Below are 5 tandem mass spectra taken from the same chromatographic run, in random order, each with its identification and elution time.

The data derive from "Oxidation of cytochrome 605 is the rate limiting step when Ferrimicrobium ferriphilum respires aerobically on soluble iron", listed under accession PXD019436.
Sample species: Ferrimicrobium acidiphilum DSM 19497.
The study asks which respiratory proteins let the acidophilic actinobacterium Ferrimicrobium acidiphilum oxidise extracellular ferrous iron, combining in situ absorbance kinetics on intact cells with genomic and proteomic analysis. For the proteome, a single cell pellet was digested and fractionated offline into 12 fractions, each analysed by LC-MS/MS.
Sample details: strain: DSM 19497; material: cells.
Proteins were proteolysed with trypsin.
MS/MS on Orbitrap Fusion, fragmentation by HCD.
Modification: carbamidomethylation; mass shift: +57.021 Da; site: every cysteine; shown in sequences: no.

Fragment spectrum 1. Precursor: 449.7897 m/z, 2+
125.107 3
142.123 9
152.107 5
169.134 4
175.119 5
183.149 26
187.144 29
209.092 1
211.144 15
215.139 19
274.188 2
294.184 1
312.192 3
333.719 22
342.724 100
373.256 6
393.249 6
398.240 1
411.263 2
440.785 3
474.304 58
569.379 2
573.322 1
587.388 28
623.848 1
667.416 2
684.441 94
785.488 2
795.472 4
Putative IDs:
1. LTPLTVVR (confidence 0.99)
Fragment assignments: 175.119 is y_1, 183.149 is int PL-CO, 187.144 is a_2, 211.144 is int PL, 215.139 is b_2, 274.188 is y_2, 294.184 is b_3-H2O, 312.192 is b_3, 333.719 is y_6-H2O++, 342.724 is y_6++, 373.256 is y_3, 393.249 is y_7++, 411.263 is int PLTV, 440.785 is precursor-H2O++, 474.304 is y_4, 569.379 is y_5-H2O, 587.388 is y_5, 667.416 is y_6-NH3, 684.441 is y_6, 785.488 is y_7
Eluted at 27.5 min

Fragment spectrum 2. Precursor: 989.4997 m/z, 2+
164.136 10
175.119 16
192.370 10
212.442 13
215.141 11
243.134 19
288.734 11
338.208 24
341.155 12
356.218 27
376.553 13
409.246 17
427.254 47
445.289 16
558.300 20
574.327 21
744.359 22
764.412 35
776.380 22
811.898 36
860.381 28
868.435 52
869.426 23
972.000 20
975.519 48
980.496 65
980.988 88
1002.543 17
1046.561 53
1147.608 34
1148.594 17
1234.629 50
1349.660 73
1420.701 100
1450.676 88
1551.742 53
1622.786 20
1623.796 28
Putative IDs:
1. EILAMADSTASNTVEAAKR (confidence 0.99)
Fragment assignments: 175.119 is y_1, 215.141 is a_2, 243.134 is b_2, 338.208 is b_3-H2O, 356.218 is b_3, 409.246 is b_4-H2O, 427.254 is b_4, 445.289 is y_4, 558.300 is b_5, 574.327 is y_5, 744.359 is b_7, 776.380 is y_15++, 811.898 is y_16++, 868.435 is y_17++, 975.519 is y_9, 980.496 is precursor-H2O++, 980.988 is precursor-NH3++, 1046.561 is y_10, 1147.608 is y_11, 1234.629 is y_12, 1349.660 is y_13, 1420.701 is y_14, 1551.742 is y_15, 1622.786 is y_16, 1623.796 is y_16 isotope
Eluted at 28.8 min

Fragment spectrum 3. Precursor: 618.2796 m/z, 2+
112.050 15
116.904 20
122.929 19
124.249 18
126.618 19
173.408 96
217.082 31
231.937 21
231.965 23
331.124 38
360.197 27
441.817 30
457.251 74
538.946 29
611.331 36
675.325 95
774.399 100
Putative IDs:
1. SENMVAM[Oxidation]PQGR (confidence 0.99)
Fragment assignments: 217.082 is b_2, 331.124 is b_3, 360.197 is y_3, 457.251 is y_4, 675.325 is y_6, 774.399 is y_7
Eluted at 21.1 min

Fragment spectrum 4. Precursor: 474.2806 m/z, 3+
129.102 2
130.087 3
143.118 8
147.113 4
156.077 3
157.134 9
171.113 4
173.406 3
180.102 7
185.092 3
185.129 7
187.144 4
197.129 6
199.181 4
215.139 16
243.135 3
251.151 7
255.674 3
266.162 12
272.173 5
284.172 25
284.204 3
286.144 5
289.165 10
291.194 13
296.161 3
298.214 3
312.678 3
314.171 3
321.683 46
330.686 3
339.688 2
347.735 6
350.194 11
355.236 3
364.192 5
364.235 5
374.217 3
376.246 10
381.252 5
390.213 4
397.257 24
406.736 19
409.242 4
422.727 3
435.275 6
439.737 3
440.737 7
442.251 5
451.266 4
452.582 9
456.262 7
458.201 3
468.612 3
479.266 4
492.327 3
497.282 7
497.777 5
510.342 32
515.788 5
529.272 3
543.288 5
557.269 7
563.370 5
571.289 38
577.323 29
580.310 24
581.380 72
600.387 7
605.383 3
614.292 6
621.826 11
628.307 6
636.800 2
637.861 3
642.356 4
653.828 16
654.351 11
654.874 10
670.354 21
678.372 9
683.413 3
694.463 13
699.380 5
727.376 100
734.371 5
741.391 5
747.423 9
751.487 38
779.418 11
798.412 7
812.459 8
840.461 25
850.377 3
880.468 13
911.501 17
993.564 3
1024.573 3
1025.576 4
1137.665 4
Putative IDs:
1. LGRDEVGLAIIHK (confidence 0.99)
Fragment assignments: 129.102 is y_1-H2O, 130.087 is y_1-NH3, 143.118 is a_2, 147.113 is y_1, 157.134 is int LA-CO, 171.113 is b_2, 185.129 is int LA, 251.151 is int IH, 255.674 is y_4++, 266.162 is y_2-H2O, 284.172 is y_2, 286.144 is b_5++, 291.194 is y_5++, 298.214 is int LAI, 347.735 is y_6++, 355.236 is int GLAI, 364.192 is b_7++, 364.235 is int IIH, 376.246 is y_7++, 397.257 is y_3, 435.275 is int AIIH, 458.201 is int GRDE, 468.612 is precursor-NH3+++, 492.327 is y_4-H2O, 510.342 is y_4, 543.288 is a_5, 571.289 is b_5, 581.380 is y_5, 637.861 is b_12++, 642.356 is a_6, 670.354 is b_6, 694.463 is y_6, 699.380 is a_7, 727.376 is b_7, 751.487 is y_7, 812.459 is a_8, 840.461 is b_8, 911.501 is b_9, 1024.573 is b_10, 1025.576 is b_10 isotope, 1137.665 is b_11
Eluted at 25.8 min

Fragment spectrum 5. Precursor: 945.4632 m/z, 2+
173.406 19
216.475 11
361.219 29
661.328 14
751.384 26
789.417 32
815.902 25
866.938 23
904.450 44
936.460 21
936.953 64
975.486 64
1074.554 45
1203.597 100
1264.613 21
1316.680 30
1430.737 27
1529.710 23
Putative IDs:
1. ASTEANIEVADKANDSVR (confidence 0.99)
Fragment assignments: 361.219 is y_3, 661.328 is y_6, 751.384 is y_14++, 789.417 is y_7, 815.902 is y_15++, 904.450 is y_8, 936.460 is precursor-H2O++, 936.953 is precursor-NH3++, 975.486 is y_9, 1074.554 is y_10, 1203.597 is y_11, 1316.680 is y_12, 1430.737 is y_13, 1529.710 is b_15
Eluted at 24.1 min